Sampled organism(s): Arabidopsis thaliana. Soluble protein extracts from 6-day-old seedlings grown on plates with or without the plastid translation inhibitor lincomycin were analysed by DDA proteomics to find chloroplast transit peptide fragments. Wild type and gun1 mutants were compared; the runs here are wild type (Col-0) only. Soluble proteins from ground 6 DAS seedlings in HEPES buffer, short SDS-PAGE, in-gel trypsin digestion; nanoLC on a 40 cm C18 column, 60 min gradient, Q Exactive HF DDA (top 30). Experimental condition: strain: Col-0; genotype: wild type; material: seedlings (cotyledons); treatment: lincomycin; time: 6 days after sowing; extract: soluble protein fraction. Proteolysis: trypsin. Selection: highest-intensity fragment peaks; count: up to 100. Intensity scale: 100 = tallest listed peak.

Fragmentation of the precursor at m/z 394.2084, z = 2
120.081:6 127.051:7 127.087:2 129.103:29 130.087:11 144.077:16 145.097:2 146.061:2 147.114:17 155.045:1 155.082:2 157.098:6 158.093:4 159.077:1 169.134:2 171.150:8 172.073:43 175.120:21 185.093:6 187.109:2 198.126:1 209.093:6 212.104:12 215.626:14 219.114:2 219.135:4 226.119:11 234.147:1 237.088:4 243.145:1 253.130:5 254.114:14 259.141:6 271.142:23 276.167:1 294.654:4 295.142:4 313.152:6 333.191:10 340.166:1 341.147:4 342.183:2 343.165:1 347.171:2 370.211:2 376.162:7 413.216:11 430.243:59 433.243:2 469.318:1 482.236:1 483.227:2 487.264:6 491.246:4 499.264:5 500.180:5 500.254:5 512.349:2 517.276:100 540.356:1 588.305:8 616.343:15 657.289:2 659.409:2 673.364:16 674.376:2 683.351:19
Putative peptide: NGVSPGTR
Chance of being right: 99%
Runners-up: none found
PTMs: none; Theoretical neutral mass: 786.3984 Da; Error: +4.9 ppm; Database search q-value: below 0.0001; Measured neutral mass: 786.402 Da; Residues the ladder does not order: none
Ion assignments: 127.087 = internal PG-CO, 129.103 = internal GV-CO, 144.077 = a2, 155.045 = b2-NH3, 155.082 = internal PG, 157.098 = internal GV, 158.093 = y1-NH3, 159.077 = internal GT, 172.073 = b2, 175.120 = y1, 185.093 = internal SP, 187.109 = internal VS, 215.626 = y4^2, 243.145 = a3, 253.130 = b3-H2O, 254.114 = b3-NH3, 259.141 = y5^2, 271.142 = b3, 276.167 = y2, 333.191 = y3, 340.166 = b4-H2O, 341.147 = b4-NH3, 343.165 = internal SPGT, 413.216 = y4-NH3, 430.243 = y4, 499.264 = y5-H2O, 500.254 = y5-NH3, 517.276 = y5, 616.343 = y6, 673.364 = y7